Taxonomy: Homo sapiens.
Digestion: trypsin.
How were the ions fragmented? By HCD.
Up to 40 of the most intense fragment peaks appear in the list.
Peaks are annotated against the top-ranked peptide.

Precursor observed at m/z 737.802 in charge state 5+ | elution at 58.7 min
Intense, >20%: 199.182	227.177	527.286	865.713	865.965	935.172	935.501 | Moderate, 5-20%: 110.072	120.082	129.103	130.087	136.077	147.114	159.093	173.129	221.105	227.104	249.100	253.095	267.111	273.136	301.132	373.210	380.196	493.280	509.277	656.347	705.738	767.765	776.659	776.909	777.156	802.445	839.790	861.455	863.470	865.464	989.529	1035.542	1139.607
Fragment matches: H immonium 110.072; F immonium 120.082; y1-H2O 129.103; y1-NH3 130.087; Y immonium 136.077; y1 147.114; W immonium 159.093; a2 199.182; PE internal 227.104; b2 227.177; EH-H2O internal 249.100; EH internal 267.111; HY-CO internal 273.136; HY internal 301.132; y3 373.210; LEH internal 380.196; ILEH internal 493.280; y5-H2O 509.277; y5 527.286; y18^3 705.738; y19^3 767.765; y21^3 839.790; y22^3 863.470; y24^3 935.172; y24^3 iso1 935.501; y25^3 989.529
Ranked matches:
1) LIILEHYSQASEWAAKYIRNRIIQFNPGPEK	strong, 90%
Mods: none
Elemental formula: C170H262N46O46
Calculated mass: 3683.9576 Da
From protein: Glucosamine-6-phosphate deaminase 1 (GNPDA1, P46926)
Location: 3-33
Taxon: Homo sapiens
Order not fixed by the main ion series: I3-H6, S8-Q9, S11-E12, A14-N26, P27-G28, P29-E30